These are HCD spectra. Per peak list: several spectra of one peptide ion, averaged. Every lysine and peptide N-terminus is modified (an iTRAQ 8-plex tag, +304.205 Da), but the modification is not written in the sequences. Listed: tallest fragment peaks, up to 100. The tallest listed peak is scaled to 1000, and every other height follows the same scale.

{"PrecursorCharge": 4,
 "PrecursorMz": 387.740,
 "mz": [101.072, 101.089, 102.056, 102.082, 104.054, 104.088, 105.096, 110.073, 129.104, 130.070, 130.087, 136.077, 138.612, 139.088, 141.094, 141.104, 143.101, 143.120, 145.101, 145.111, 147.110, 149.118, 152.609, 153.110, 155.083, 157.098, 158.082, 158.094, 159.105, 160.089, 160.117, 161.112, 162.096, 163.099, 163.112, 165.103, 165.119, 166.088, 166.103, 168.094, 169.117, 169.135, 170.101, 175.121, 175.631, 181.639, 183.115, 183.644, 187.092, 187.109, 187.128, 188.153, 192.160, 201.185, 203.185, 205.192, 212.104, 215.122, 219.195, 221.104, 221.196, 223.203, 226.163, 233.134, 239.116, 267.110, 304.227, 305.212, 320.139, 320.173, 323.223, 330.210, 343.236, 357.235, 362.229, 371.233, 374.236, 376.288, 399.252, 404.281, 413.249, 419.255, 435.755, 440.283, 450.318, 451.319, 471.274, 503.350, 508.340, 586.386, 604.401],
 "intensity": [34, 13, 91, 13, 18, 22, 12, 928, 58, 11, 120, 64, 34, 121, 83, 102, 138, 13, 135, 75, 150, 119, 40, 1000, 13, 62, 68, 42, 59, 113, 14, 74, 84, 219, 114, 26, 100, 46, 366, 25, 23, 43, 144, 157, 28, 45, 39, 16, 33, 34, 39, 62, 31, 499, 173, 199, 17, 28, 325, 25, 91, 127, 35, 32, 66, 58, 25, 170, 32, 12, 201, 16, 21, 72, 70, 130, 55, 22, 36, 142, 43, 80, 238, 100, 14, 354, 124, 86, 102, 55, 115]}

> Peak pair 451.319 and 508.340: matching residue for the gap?
Gap of 57.021 observed, consistent with residue mass 57.021 for glycine (G).

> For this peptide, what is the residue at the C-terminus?
Lysine, symbol K.

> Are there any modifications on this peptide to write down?
No, none to report.

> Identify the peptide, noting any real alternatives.
1. VVTHEAVGK | firm

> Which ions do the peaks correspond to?
102.056  imm E
110.073  imm H
226.163  y1^2+
305.212  whole tag
362.229  b4-H2O^2+
371.233  b4^2+
376.288  a1
404.281  b1
435.755  b5^2+
451.319  y1
471.274  b6^2+
503.350  b2
508.340  y2
586.386  b3-H2O
604.401  b3

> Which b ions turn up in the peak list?
b1, b2, b3, b4, b5 and b6.

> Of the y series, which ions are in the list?
y1 and y2.

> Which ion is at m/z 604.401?
m/z 604.401: b3, the first 3 residues (VVT), charge 1+.